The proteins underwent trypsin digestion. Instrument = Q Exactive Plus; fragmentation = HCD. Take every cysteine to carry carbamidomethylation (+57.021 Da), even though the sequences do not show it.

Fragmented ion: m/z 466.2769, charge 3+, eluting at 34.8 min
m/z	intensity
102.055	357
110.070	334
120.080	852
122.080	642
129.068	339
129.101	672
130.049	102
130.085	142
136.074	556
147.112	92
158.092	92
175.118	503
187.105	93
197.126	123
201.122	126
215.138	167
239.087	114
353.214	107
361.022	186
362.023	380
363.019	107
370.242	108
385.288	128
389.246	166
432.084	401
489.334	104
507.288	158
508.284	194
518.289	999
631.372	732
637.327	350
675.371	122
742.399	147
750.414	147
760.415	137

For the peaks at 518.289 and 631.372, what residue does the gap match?
That is a gap of 113.083, so it matches leucine or isoleucine (L/I) (residue mass 113.084).

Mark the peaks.
  175.118 y1
  389.246 y3
  518.289 y4
  631.372 y5
  760.415 y6
  370.242 b3
  158.092 y1-NH3
  742.399 y6-H2O
  120.080 b2-H2O 2+
  353.214 b3-NH3
  507.288 b5-NH3
  197.126 int TL-H2O
  215.138 int TL
  102.055 immonium E

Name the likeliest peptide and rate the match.
QKLPGLEIETLR 99%

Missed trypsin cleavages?
Uncut after K2; total 1.